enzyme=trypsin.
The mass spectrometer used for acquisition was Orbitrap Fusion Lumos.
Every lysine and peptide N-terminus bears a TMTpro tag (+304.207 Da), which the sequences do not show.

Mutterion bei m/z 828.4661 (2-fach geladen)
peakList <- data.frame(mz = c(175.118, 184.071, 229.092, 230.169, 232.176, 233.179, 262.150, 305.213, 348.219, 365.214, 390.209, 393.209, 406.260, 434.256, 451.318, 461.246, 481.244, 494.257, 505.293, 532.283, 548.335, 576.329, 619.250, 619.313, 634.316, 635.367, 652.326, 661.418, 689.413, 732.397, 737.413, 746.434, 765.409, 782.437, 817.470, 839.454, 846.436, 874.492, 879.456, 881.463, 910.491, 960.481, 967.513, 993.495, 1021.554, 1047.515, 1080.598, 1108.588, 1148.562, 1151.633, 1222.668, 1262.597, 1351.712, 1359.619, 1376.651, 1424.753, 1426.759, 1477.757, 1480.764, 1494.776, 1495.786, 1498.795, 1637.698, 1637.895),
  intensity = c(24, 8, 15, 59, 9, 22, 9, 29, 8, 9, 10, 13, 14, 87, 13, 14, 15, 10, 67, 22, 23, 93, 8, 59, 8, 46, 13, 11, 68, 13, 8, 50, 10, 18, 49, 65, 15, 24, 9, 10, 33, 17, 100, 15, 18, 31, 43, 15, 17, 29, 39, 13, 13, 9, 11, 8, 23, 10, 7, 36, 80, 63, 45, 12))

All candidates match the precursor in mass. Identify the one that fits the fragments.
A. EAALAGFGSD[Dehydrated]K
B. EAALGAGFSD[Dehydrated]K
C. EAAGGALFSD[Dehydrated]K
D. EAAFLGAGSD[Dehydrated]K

EAALGAGFSD[Dehydrated]K, candidate B. Matching the b and y ions to the spectrum gives 15 for A, 19 for B, 13 for C and 11 for D.

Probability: 90%
Annotated peaks:
305.213  intact tag
406.260  a1+
434.256  b1+
451.318  y1+
505.293  b2+
548.335  y2+
576.329  b3+
635.367  y3+
661.418  a4+
689.413  b4+
746.434  b5+
765.409  y4-NH3+
782.437  y4+
817.470  b6+
839.454  y5+
874.492  b7+
910.491  y6+
967.513  y7+
1021.554  b8+
1080.598  y8+
1108.588  b9+
1151.633  y9+
1222.668  y10+